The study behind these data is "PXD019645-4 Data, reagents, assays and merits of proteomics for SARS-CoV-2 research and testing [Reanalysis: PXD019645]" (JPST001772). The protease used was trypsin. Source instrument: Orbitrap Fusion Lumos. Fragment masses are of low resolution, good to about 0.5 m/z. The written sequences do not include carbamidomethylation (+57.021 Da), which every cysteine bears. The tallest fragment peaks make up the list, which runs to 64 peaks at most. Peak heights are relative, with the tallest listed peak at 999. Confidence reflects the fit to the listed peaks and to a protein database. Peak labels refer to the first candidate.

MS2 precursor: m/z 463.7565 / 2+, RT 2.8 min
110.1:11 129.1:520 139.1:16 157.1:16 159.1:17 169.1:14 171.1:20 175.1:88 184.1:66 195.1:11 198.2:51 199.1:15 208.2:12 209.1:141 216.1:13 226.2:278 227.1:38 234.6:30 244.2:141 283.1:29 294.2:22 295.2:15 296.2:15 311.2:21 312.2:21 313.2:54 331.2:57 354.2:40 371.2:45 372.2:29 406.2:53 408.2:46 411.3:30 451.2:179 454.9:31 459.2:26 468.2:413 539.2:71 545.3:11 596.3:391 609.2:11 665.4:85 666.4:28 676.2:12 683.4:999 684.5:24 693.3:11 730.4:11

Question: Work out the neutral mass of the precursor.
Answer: 925.498 Da, where the mass equals 2 times (m/z − 1.00728).

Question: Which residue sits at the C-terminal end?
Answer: Arginine, symbol R.

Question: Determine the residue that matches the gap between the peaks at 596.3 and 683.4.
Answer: The difference is 87.1, which corresponds to serine (S), residue mass 87.0.

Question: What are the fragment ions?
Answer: 175.1 y_1, 468.2 y_4, 234.6 y_4 2+, 596.3 y_6, 683.4 y_7, 406.2 y_8 2+, 244.2 b_2, 331.2 b_3, 459.2 b_5, 354.2 y_3-NH3, 451.2 y_4-NH3, 665.4 y_7-H2O, 226.2 b_2-H2O, 313.2 b_3-H2O, 454.9 precursor-H2O 2+, 684.5 y_7 isotope

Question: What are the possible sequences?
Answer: DKSGAPPVR
Posterior probability: 99%
Lower-ranked matches: n/a

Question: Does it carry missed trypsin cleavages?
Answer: 1 missed: after K2.

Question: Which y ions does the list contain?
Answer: y1, y4, y6, y7 and y8.